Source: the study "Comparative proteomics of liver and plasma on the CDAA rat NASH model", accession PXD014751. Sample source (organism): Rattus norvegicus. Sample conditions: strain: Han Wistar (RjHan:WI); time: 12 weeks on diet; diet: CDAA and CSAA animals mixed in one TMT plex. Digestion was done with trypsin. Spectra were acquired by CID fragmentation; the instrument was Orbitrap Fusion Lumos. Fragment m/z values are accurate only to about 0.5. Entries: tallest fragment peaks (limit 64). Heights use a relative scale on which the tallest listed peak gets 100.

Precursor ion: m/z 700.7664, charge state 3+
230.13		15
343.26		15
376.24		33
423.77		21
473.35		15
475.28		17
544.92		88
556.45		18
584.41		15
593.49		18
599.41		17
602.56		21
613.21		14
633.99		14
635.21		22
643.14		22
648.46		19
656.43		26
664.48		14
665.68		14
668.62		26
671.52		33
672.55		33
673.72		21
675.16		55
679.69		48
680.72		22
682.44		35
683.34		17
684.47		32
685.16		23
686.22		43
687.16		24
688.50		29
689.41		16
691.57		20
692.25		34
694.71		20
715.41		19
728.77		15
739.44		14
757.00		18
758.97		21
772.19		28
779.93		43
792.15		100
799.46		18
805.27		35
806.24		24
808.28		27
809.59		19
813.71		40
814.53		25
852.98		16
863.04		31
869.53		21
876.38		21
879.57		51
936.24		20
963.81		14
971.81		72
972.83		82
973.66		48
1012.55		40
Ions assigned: 376.24 is y1 +K(tmt) | 544.92 is y5++ | 602.56 is y6++ +D | 715.41 is y8++ +PE | 758.97 is y9++ +S | 879.57 is y11++ +IQ | 343.26 is b1 +(tmt)-L | 584.41 is b3 +IQ | 671.52 is b4 +S | 1012.55 is b7 +PED | 863.04 is b11++ | 556.45 is a3
Best candidate: (tmt)-LIQSPEDLEK(tmt)LK(tmt) - 99%
Chemical formula: C87[13C]12H169N18[15N]3O27 | Theoretical neutral mass: 2099.2810 Da | Error: -1.7 ppm | Explained intensity: 21% | Backbone bonds with an ion: 6 of 11 | Measured neutral mass: 2099.277 Da